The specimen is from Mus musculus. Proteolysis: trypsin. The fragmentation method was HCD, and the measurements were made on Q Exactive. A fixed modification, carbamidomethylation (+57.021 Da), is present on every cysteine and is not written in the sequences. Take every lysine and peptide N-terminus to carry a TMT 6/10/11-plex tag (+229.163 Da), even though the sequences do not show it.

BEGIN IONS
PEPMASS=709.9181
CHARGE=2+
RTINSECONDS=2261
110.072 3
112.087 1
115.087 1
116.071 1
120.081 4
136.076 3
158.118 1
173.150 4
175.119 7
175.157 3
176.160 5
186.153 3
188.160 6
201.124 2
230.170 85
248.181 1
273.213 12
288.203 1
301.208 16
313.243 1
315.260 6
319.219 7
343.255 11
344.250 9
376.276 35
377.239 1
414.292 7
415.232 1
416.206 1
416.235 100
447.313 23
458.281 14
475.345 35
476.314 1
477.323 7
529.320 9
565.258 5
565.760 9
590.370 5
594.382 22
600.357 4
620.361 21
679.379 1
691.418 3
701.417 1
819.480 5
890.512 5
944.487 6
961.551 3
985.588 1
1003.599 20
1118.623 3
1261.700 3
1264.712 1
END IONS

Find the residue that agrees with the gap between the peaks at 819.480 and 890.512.
Difference 71.032, in line with alanine (A) (residue mass 71.037).

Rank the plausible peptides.
AN[+0.9840]IAGATDVK
Conf.: confident
Competing matches: none

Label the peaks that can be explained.
416.235 b2
230.170 intact tag
376.276 y1
475.345 y2
1003.599 y8
301.208 b1
273.213 a1
529.320 b3
944.487 b8
819.480 y6
890.512 y7
590.370 y3
600.357 b4
1118.623 y9
691.418 y4
985.588 y8-H2O

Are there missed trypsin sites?
There are none.

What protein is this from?
Titin (Ttn, A2ASS6), residues 34849 to 34858.

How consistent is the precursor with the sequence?
The calculated m/z comes out at 709.9164, for an error of +2.4 ppm.